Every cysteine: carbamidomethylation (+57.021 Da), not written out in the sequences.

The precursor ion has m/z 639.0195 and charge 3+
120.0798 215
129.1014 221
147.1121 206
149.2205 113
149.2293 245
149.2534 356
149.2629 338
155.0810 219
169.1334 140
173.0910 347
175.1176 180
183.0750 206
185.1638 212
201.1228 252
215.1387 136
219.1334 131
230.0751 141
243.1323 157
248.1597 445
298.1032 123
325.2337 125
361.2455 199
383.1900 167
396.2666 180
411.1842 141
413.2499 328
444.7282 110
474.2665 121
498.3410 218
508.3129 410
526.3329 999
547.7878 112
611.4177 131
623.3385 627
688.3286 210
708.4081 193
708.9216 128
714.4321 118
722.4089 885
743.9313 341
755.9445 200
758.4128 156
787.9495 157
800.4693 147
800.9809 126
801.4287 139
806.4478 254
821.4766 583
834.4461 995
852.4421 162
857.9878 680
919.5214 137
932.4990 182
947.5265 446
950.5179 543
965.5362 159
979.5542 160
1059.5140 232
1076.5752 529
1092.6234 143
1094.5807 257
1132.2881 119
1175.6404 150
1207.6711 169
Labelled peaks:
| m/z | ion |
|---|---|
| 147.1121 | y1 |
| 248.1597 | y2 |
| 361.2455 | y3 |
| 508.3129 | y4 |
| 623.3385 | y5 |
| 722.4089 | y6 |
| 821.4766 | y7 |
| 950.5179 | y8 |
| 708.4081 | y12^2 |
| 743.9313 | y13^2 |
| 800.4693 | y14^2 |
| 857.9878 | y15^2 |
| 852.4421 | b8 |
| 965.5362 | b9 |
| 1094.5807 | b10 |
| 547.7878 | b10^2 |
| 834.4461 | b15^2 |
| 129.1014 | y1-H2O |
| 932.4990 | y8-H2O |
| 183.0750 | b2-H2O |
| 298.1032 | b3-H2O |
| 411.1842 | b4-H2O |
| 947.5265 | b9-H2O |
| 474.2665 | b9-H2O^2 |
| 1076.5752 | b10-H2O |
| 1175.6404 | b11-H2O |
| 173.0910 | a2 |
| 215.1387 | int LT |
| 243.1323 | int IE |
| 120.0798 | imm F |
Peptide candidates:
  EADLARPVIEVVDFLTK, confident
Calculated mass: 1914.0462 Da | Bond coverage: 13 of 16 | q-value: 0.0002 | Order not fixed by the main ion series: E1-A2, R6-V8

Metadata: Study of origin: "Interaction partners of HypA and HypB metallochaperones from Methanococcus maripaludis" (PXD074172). The analysed material came from Methanococcus maripaludis. Conditions of this sample: material: Strep-Tactin affinity-purified protein complexes. Proteolysis: trypsin. The instrument used was Orbitrap Fusion Lumos.